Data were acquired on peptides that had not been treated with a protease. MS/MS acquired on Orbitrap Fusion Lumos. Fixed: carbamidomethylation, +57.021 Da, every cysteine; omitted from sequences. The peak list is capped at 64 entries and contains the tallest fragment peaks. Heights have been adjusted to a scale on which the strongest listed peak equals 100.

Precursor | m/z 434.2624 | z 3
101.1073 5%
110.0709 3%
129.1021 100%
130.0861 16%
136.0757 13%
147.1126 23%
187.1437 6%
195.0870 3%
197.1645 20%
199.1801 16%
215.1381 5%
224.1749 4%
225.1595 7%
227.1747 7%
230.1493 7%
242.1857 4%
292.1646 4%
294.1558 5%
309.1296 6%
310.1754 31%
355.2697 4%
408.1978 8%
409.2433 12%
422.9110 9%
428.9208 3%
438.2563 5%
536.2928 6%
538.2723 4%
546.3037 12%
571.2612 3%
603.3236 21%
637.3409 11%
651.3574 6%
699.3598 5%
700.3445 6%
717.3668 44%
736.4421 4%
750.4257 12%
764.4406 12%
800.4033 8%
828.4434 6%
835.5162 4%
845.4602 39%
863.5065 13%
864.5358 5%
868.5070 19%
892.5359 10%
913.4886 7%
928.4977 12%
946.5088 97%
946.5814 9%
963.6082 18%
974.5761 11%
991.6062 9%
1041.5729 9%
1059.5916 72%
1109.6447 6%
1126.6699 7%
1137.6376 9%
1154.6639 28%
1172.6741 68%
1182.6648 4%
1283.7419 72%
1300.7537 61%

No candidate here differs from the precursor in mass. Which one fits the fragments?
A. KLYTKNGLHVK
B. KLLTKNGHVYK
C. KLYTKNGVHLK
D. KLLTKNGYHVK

B

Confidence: 99%
Peak labels: y1-18 = 129.1021, y8 = 946.5088, y9 = 1059.5916, y10 = 1172.6741, y6 = 717.3668, y7 = 845.4602, y2 = 310.1754, b10 = 1154.6639, y1 = 147.1126, y5 = 603.3236, a9 = 963.6082, y1-17 = 130.0861, int LL-28 = 199.1801, imm(Y) = 136.0757, y4 = 546.3037, y3 = 409.2433, y8-18 = 928.4977, b9-17 = 974.5761, b8 = 892.5359, b9 = 991.6062, b10-17 = 1137.6376, y9-18 = 1041.5729, int NGHV = 408.1978, int TK = 230.1493, b2-17 = 225.1595, int LL = 227.1747, a10 = 1126.6699, int NGH = 309.1296, y6-17 = 700.3445, int LT-28 = 187.1437, b8-17(2+) = 438.2563, int GHV = 294.1558, int LT = 215.1381, a1 = 101.1073, a8 = 864.5358, b2 = 242.1857, b3 = 355.2697, y2-18 = 292.1646, b2-18 = 224.1749, int GH = 195.0870, imm(H) = 110.0709